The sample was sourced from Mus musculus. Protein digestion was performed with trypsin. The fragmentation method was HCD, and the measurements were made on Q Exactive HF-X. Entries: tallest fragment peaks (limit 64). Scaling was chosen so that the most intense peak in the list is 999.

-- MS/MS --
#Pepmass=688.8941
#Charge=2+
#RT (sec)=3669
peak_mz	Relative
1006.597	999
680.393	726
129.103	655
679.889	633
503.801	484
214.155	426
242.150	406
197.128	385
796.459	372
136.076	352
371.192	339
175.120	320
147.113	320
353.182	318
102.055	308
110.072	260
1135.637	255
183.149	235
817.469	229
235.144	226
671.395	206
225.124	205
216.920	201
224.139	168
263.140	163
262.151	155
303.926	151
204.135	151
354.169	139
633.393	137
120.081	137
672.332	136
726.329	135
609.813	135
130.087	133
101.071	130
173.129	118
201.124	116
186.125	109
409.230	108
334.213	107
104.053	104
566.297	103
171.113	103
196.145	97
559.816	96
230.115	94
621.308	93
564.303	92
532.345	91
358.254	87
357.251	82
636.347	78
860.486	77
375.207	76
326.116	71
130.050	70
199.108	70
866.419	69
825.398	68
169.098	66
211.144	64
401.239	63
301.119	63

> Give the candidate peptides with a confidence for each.
#1 QLEPIYTSLGKK - 98%

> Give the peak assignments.
147.11 (y1); 532.35 (y5); 633.39 (y6); 796.46 (y7); 1006.60 (y9); 503.80 (y9²⁺); 1135.64 (y10); 242.15 (b2); 371.19 (b3); 129.10 (y1-H2O); 130.09 (y1-NH3); 224.14 (b2-H2O); 225.12 (b2-NH3); 353.18 (b3-H2O); 354.17 (b3-NH3); 564.30 (b5-NH3); 101.07 (a1); 214.16 (a2); 679.89 (precursor-H2O²⁺); 171.11 (internal LG); 173.13 (internal SL-CO); 183.15 (internal PI-CO); 186.13 (internal GK); 201.12 (internal SL); 211.14 (internal PI); 102.06 (E immonium); 136.08 (Y immonium); 680.39 (precursor-H2O²⁺ isotope)

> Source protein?
Protein disulfide-isomerase A4 (Pdia4, P08003), residues 553 to 564.

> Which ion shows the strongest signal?
The peak at m/z 1006.597 is the ion y9, which here means the last 9 residues (PIYTSLGKK), charge 1+.

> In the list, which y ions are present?
y1, y5, y6, y7, y9 and y10.